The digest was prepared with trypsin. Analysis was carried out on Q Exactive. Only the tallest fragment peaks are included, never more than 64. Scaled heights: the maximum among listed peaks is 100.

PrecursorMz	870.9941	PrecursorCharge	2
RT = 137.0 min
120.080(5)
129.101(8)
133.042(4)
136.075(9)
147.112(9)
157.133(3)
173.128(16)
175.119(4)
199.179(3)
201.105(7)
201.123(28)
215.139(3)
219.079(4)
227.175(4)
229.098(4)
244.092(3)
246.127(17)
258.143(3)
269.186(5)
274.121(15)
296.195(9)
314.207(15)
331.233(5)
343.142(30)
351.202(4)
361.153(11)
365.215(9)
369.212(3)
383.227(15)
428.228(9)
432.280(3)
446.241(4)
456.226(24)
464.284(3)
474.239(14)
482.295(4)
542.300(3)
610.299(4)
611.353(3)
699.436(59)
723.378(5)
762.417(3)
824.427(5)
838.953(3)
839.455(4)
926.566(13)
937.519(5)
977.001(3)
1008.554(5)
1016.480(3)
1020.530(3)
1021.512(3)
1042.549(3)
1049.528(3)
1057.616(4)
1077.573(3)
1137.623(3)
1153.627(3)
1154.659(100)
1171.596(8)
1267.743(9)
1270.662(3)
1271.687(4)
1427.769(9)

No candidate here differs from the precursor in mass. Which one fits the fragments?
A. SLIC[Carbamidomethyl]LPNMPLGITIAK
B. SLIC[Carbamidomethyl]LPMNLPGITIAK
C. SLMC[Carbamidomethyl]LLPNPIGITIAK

B; SLIC[Carbamidomethyl]LPMNLPGITIAK. Ion matches (b and y): 10 for A, 13 for B and 5 for C.

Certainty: very high
Assignments: 147.112 -> y1, 331.233 -> y3, 432.280 -> y4, 699.436 -> y7, 926.566 -> y9, 1057.616 -> y10, 1154.659 -> y11, 1267.743 -> y12, 1427.769 -> y13, 201.123 -> b2, 314.207 -> b3, 474.239 -> b4, 1042.549 -> b9, 129.101 -> y1-H2O, 1137.623 -> y11-NH3, 762.417 -> y14-NH3++, 296.195 -> b3-H2O, 456.226 -> b4-H2O, 173.128 -> a2, 446.241 -> a4, 199.179 -> int(LI-CO), 201.105 -> int(PM-CO), 215.139 -> int(IT), 227.175 -> int(LI), 229.098 -> int(PM), 246.127 -> int(IC[Carbamidomethyl]-CO), 274.121 -> int(IC[Carbamidomethyl]), 343.142 -> int(PMN), 369.212 -> int(PGIT), 482.295 -> int(PGITI), 610.299 -> int(PMNLPG), 133.042 -> imm C(cam)